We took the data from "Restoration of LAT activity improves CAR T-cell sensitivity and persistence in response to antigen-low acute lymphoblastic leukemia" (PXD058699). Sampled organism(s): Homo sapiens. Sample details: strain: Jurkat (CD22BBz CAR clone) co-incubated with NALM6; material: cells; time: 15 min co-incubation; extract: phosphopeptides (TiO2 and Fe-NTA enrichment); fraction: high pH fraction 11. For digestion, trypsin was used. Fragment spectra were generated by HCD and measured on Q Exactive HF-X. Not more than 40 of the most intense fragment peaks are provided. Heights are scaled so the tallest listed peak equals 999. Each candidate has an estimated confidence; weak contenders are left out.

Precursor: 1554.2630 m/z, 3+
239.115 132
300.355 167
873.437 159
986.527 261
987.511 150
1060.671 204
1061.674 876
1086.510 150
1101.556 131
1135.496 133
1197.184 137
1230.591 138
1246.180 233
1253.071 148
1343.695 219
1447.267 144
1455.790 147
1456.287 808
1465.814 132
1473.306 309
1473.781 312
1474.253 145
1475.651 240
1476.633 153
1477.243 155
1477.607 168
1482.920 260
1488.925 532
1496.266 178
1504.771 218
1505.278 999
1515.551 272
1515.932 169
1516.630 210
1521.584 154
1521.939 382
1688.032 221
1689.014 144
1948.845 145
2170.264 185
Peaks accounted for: 873.44 is y7+, 986.53 is y8+, 1101.56 is y9+, 1230.59 is y10+, 1343.70 is y11+, 1135.50 is y18++, 239.12 is b2+, 1086.51 is y18-H3PO4++, 1253.07 is y21-H3PO4++, 1475.65 is y25-H3PO4++, 1521.58 is parent-H3PO4+++
Candidates: {"HTTQMS(ph)DEEEDDDGC(cam)DLFADS(ph)EKEEEDIEDIEENTRPK": "very low, 35%", "HTT(ph)QMSDEEEDDDGC(cam)DLFADS(ph)EKEEEDIEDIEENTRPK": "very low, 25%"}
The site of the modification is ambiguous.
Neutral mass: 4659.767 Da